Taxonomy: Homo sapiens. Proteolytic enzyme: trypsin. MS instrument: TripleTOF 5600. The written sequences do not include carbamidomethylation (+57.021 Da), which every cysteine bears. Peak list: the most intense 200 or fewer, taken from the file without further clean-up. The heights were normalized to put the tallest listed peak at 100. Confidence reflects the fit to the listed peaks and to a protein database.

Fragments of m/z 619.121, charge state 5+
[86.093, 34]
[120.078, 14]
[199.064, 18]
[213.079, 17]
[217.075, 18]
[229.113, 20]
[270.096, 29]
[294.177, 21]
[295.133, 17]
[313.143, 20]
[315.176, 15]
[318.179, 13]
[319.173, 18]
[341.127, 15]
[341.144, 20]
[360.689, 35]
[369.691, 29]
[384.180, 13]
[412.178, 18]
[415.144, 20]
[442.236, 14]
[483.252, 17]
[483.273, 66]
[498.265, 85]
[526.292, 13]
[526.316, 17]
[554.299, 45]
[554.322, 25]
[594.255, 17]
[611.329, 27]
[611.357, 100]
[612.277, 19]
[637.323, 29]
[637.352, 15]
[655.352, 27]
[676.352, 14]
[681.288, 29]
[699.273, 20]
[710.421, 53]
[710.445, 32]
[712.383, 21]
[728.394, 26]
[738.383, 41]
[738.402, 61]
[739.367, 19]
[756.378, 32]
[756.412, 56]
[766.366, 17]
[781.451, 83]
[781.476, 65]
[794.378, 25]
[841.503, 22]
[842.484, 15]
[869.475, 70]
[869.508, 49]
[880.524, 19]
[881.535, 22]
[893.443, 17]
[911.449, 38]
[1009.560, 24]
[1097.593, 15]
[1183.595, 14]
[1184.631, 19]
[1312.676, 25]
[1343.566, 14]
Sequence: RTGPAATTLPDGAAAESLVESSEVAVIGFFK (99%)
Backbone bonds with an ion: 15 of 30
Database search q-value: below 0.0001
Protein: Protein disulfide-isomerase (P4HB, P07237)
Protein positions: 132-162
Organism: Homo sapiens
Observed mass: 3090.569 Da
Ion assignments:
86.093 imm. L/I
120.078 imm. F
294.177 y2
315.176 b3
318.179 int. IGF
319.173 b7-H2O++
341.144 int. PDGA
369.691 b8-H2O++
412.178 int. PDGAA
483.273 b5
498.265 y4
554.299 b6
611.357 y5
637.352 b7-H2O
655.352 b7
676.352 b15++
710.421 y6
738.383 b8-H2O
739.367 b8-NH3
756.412 b8
781.451 y7
869.475 b9
880.524 y8
1009.560 y9
1312.676 y12